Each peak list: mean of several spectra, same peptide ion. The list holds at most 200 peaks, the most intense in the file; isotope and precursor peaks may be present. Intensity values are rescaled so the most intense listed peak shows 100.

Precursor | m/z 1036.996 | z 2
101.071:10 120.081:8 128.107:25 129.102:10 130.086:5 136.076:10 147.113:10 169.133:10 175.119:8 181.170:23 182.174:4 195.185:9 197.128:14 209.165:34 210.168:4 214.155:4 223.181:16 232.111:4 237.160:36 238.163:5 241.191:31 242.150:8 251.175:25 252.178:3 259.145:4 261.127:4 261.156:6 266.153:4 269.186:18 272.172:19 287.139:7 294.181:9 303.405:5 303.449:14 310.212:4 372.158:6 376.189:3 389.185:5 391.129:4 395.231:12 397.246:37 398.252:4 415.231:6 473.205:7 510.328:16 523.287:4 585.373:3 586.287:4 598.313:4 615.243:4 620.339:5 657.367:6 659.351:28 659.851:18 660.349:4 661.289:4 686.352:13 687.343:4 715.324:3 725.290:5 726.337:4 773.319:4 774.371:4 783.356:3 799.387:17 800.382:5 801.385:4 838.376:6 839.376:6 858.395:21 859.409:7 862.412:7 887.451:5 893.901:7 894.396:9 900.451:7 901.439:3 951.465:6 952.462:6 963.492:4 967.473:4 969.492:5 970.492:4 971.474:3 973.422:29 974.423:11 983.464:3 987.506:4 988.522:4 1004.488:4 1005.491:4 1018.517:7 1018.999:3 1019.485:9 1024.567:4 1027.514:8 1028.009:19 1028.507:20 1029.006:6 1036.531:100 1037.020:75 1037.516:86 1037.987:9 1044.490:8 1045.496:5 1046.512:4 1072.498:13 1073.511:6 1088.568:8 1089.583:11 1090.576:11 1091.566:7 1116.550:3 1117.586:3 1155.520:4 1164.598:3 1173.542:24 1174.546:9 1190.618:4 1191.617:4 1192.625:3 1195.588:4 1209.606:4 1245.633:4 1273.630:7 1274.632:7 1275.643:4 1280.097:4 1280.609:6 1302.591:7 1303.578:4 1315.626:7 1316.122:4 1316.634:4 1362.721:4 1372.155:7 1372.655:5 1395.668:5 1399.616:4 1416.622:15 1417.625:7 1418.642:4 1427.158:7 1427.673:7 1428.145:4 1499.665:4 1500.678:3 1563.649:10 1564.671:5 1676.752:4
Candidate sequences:
1. (ac)-LIQLM(ox)NETVDGDYQTFK - 0.99
Explained intensity: 34% | Source protein: Pyruvate dehydrogenase E1 component (aceE, P0AFG8) | Location: 311-327 | Organism: Escherichia coli | Order not fixed by the main ion series: L1-I2, G11-D12
Fragment annotation: 147.11 = y1 | 294.18 = y2 | 395.23 = y3 | 523.29 = y4 | 686.35 = y5 | 858.40 = y7 | 973.42 = y8 | 1072.50 = y9 | 1173.54 = y10 | 1302.59 = y11 | 1416.62 = y12 | 1563.65 = y13 | 1676.75 = y14 | 269.19 = b2 | 397.25 = b3 | 510.33 = b4 | 657.37 = b5 | 900.45 = b7 | 129.10 = y1-H2O | 130.09 = y1-NH3 | 783.36 = y6-H2O | 1155.52 = y10-H2O | 1399.62 = y12-NH3 | 1499.67 = y13-CH4SO | 773.32 = y13-H2O^2+ | 893.90 = y15-H2O^2+ | 894.40 = y15-NH3^2+ | 251.18 = b2-H2O | 128.11 = a1 | 241.19 = a2 | 214.16 = IQ-CO internal | 242.15 = IQ internal | 261.13 = LM(ox) internal | 389.19 = QLM(ox) internal | 391.13 = M(ox)NE internal | 101.07 = imm. Q | 120.08 = imm. F | 136.08 = imm. Y | 252.18 = b2-H2O isotope | 398.25 = b3 isotope | 687.34 = y5 isotope | 859.41 = y7 isotope | 974.42 = y8 isotope | 1073.51 = y9 isotope | 1174.55 = y10 isotope | 1303.58 = y11 isotope | 1417.63 = y12 isotope | 1418.64 = y12 2nd isotope | 1500.68 = y13-CH4SO isotope | 1564.67 = y13 isotope

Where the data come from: Species sampled: Escherichia coli. Which fragmentation method? HCD.